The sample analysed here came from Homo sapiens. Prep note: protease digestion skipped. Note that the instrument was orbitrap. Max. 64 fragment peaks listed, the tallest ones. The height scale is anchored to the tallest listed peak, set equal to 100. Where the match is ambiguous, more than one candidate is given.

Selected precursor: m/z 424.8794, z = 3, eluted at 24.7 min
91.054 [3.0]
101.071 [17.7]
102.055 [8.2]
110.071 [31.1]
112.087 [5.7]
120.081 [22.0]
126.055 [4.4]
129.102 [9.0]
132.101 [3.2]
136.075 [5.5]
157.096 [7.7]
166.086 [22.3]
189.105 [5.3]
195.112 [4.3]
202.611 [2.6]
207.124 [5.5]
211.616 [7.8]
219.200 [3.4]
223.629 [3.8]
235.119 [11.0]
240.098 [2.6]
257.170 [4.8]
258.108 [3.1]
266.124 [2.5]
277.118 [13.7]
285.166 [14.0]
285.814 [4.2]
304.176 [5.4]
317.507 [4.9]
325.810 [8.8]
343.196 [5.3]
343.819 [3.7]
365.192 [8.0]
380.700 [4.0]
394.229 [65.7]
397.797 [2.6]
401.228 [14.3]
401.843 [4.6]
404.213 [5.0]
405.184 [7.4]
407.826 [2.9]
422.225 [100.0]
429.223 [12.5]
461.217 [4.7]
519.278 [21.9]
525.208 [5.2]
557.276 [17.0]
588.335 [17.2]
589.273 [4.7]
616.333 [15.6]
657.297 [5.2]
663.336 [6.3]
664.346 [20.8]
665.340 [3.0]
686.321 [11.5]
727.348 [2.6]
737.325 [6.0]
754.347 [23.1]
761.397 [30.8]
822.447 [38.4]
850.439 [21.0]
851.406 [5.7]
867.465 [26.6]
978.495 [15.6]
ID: RQHPPPHQEF (confident)
PTMs: none
Formula: C57H81N19O15
Theoretical neutral mass: 1271.6160 Da
Matched intensity: 70%
Protein's organism: Homo sapiens
Observed mass: 1271.616 Da
Peak labels:
* 101.071 = immonium Q
* 102.055 = immonium E
* 110.071 = immonium H
* 112.087 = immonium R-NH3
* 120.081 = immonium F
* 166.086 = y1
* 195.112 = int PP
* 202.611 = b3-H2O^2+
* 207.124 = int HP-CO
* 211.616 = b3^2+
* 235.119 = int HP
* 240.098 = int QE-H2O
* 257.170 = a2
* 258.108 = int QE
* 266.124 = int QH
* 277.118 = y2-H2O
* 285.166 = b2
* 394.229 = a3
* 404.213 = b3-H2O
* 422.225 = b3
* 429.223 = int HPPP
* 519.278 = b4
* 588.335 = a5
* 589.273 = int PPHQE
* 616.333 = b5
* 657.297 = y5
* 686.321 = int PPPHQE
* 737.325 = y6-NH3
* 754.347 = y6
* 822.447 = a7
* 850.439 = b7
* 851.406 = y7
* 978.495 = b8